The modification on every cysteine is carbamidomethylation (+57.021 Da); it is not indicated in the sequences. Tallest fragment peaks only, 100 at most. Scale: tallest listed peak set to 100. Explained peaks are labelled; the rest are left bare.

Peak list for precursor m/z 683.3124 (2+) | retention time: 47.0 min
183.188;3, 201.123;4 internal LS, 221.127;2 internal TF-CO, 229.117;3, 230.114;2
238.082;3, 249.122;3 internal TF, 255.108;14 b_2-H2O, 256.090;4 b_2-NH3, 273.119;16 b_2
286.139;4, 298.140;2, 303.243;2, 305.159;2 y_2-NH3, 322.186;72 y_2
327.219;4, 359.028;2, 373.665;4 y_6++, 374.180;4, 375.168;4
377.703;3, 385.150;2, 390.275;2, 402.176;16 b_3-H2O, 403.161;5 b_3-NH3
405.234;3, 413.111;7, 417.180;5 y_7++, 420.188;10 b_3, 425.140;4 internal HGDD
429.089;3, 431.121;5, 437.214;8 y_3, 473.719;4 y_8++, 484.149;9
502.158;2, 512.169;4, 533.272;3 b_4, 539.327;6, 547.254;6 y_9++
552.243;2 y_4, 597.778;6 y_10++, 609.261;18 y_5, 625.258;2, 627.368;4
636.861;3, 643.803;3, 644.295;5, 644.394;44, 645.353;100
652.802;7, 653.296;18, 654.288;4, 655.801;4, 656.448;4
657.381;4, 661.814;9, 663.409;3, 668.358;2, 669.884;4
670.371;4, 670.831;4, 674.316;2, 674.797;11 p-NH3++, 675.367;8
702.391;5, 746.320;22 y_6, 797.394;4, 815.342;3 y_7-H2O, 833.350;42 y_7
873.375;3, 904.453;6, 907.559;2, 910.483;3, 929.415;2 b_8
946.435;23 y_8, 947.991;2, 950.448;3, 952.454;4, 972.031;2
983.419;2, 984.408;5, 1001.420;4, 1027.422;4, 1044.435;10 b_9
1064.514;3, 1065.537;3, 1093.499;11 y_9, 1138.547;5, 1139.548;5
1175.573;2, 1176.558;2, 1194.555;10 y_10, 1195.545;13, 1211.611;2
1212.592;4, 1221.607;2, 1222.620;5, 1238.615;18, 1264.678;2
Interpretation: (+43.01)-QTFLSHGDDFR
Reliability: secure, 99%
Modifications: carbamylation on the N-terminus; Calculated mass: 1364.6109 Da; Precursor mass error: -0.5 ppm; Share of listed intensity explained: 44%; Protein: Protein FAM83H (FAM83H, Q6ZRV2); Location: 432-442; Taxon: Homo sapiens; Observed mass: 1364.610 Da; Order not shown by the fragments: F10-R11

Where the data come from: The sample material stems from Homo sapiens. Experimental condition: strain: BT-474; material: cultured breast cancer cells; extract: full proteome, hydrophilic strong anion exchange fractionation; fraction: 13. Peptides were generated by digestion with trypsin. The technique used to fragment the peptides was HCD.